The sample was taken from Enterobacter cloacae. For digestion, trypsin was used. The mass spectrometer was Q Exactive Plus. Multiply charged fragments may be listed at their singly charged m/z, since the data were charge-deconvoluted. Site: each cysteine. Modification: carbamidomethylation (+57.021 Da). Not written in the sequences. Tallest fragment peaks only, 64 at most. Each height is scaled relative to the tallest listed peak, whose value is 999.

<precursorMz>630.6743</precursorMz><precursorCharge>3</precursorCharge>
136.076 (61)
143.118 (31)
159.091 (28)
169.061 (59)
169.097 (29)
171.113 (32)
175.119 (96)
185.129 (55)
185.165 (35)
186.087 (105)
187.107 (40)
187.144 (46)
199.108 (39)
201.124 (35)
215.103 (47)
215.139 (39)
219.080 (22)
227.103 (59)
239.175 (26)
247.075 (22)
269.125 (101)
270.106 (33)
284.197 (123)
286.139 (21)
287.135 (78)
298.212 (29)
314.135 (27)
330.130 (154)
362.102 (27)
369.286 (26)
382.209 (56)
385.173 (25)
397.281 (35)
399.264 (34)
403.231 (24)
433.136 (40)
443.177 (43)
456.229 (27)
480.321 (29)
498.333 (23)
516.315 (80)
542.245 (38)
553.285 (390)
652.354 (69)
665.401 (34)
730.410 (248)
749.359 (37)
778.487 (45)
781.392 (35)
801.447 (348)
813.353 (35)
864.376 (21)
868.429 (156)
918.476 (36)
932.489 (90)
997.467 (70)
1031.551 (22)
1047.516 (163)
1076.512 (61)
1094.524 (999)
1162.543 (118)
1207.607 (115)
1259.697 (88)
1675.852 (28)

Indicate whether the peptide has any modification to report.
None to report.

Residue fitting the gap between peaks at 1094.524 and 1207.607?
Delta = 113.083; match: leucine or isoleucine (L/I) (residue mass 113.084).

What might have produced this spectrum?
GQTILAVIPESEVPSGHR
Certainty: 0.95

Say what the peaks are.
internal AV-CO = 143.118; b2-NH3 = 169.061; internal AV = 171.113; y1 = 175.119; internal LA = 185.129; b2 = 186.087; internal TI-CO = 187.144; internal PE-CO = 199.108; internal TI = 215.139; internal PE = 227.103; b3-H2O = 269.125; b3-NH3 = 270.106; internal LAV = 284.197; b3 = 287.135; internal ILA = 298.212; internal PES = 314.135; b4-H2O = 382.209; internal ILAV = 397.281; internal TILA = 399.264; internal PESE = 443.177; y4 = 456.229; internal PESEV = 542.245; y5 = 553.285; y6 = 652.354; b7-H2O = 665.401; b8-H2O = 778.487; y7 = 781.392; y8 = 868.429; y9 = 997.467; y10-H2O = 1076.512; y10 = 1094.524; y11 = 1207.607

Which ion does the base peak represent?
What appears at m/z 1094.524 is y10, namely the last 10 residues (PESEVPSGHR), charge 1+.